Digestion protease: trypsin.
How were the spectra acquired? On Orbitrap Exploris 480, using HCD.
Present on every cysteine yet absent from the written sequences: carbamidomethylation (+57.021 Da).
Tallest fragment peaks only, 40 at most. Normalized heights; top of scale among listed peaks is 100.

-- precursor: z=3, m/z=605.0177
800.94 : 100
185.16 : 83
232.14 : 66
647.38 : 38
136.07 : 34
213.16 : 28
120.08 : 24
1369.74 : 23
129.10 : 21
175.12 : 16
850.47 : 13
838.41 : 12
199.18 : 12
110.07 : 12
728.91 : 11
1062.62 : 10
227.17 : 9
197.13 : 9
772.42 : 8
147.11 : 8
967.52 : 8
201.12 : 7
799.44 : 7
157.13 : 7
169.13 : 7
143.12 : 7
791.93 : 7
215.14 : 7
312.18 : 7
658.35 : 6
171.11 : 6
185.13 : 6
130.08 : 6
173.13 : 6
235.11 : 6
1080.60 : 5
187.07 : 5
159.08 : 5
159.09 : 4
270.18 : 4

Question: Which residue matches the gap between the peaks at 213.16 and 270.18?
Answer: The peaks are 57.02 apart, matching glycine (G) with residue mass 57.02.

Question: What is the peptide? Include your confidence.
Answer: LVGSYPVIGIRPTIDGR (very high, 99%)

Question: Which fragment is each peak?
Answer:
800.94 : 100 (y15++)
185.16 : 83 (a2)
232.14 : 66 (y2)
647.38 : 38 (y12++)
136.07 : 34 (imm(Y))
213.16 : 28 (b2)
120.08 : 24 (?)
1369.74 : 23 (?)
129.10 : 21 (?)
175.12 : 16 (y1)
850.47 : 13 (y16++)
838.41 : 12 (?)
199.18 : 12 (?)
110.07 : 12 (?)
728.91 : 11 (y13++)
1062.62 : 10 (?)
227.17 : 9 (?)
197.13 : 9 (int(PV))
772.42 : 8 (y14++)
147.11 : 8 (?)
967.52 : 8 (y9-NH3)
201.12 : 7 (?)
799.44 : 7 (?)
157.13 : 7 (?)
169.13 : 7 (int(PV-CO))
143.12 : 7 (int(IG-CO))
791.93 : 7 (y15-H2O++)
215.14 : 7 (int(TI))
312.18 : 7 (?)
658.35 : 6 (y6)
171.11 : 6 (int(IG))
185.13 : 6 (?)
130.08 : 6 (?)
173.13 : 6 (?)
235.11 : 6 (?)
1080.60 : 5 (y10-NH3)
187.07 : 5 (?)
159.08 : 5 (?)
159.09 : 4 (?)
270.18 : 4 (b3)

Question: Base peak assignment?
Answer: m/z: 800.94 | Ion: y15++ | Description: the last 15 residues (GSYPVIGIRPTIDGR), charge 2+